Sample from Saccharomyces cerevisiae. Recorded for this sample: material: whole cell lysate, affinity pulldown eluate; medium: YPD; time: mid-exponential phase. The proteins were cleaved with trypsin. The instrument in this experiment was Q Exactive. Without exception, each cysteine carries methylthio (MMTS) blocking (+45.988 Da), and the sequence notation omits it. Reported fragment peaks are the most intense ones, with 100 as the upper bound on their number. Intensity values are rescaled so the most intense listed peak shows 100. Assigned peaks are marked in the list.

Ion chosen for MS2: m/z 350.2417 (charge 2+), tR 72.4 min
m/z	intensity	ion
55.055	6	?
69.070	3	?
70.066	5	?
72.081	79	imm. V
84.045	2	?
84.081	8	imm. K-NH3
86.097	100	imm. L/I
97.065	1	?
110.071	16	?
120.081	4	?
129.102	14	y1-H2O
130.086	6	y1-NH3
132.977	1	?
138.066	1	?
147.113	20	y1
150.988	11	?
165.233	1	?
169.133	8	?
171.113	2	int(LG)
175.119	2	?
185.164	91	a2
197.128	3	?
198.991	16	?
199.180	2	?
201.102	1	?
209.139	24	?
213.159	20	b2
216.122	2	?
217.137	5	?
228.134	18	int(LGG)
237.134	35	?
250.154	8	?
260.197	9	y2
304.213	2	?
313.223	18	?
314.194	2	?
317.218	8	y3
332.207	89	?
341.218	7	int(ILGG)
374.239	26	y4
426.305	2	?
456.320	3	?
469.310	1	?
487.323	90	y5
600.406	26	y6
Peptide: VILGGLK 0.99
Mods: none; Molecular formula: C33H62N8O8; Calculated mass: 698.4691 Da; Matched intensity: 65%; Bond coverage: 6 of 6; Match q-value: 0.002; Source protein: Glutamine--fructose-6-phosphate aminotransferase [isomerizing] (GFA1, P14742); Taxon: Saccharomyces cerevisiae; Precursor neutral mass: 698.469 Da